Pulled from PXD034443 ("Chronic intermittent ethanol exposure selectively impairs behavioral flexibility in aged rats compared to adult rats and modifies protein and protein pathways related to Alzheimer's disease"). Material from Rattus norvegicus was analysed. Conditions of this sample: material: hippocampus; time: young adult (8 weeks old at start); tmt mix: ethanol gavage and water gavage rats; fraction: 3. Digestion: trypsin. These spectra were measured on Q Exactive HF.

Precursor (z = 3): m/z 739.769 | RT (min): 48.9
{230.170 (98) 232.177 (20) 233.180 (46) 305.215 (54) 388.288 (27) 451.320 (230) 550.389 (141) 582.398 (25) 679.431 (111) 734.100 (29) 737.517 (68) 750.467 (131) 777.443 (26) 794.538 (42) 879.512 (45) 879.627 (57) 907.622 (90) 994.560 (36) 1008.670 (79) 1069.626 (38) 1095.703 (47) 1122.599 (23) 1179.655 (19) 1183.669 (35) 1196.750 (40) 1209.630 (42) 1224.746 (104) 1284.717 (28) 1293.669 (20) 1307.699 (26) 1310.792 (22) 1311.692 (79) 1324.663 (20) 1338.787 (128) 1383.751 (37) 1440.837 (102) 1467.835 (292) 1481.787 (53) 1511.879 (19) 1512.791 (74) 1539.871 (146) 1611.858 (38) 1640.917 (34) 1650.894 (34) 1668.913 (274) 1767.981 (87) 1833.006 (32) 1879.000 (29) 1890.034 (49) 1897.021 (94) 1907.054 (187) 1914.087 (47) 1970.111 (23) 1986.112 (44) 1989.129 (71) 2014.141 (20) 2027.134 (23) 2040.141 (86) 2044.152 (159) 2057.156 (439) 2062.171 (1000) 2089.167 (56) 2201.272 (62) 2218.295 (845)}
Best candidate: [TMTpro]-K[TMTpro]GITSENEAEVK[TMTpro]
Conf.: very high, 99%
Could also be: n/a
Modified residues: a TMTpro tag on the N-terminus, a TMTpro tag on K1 and a TMTpro tag on K12 | Chemical formula: C78[13C]21H168N18[15N]6O31 | Share of listed intensity explained: 28% | Backbone bonds with an ion: 11 of 11 | From protein: Wolframin ER transmembrane glycoprotein (Wfs1, E9PT53) | Position in protein: 207-218 | Precursor neutral mass: 2216.285 Da | Order not shown by the fragments: none
Labelled peaks: 451.320 -> y1, 550.389 -> y2, 679.431 -> y3, 750.467 -> y4, 879.512 -> y5, 1122.599 -> y7, 1209.630 -> y8, 737.517 -> b1, 794.538 -> b2, 907.622 -> b3, 1008.670 -> b4, 1095.703 -> b5, 1224.746 -> b6, 1338.787 -> b7, 1467.835 -> b8, 1650.894 -> b10-NH3, 879.627 -> a3, 1196.750 -> a6, 1310.792 -> a7, 734.100 -> parent-NH3^3+, 305.215 -> tag ion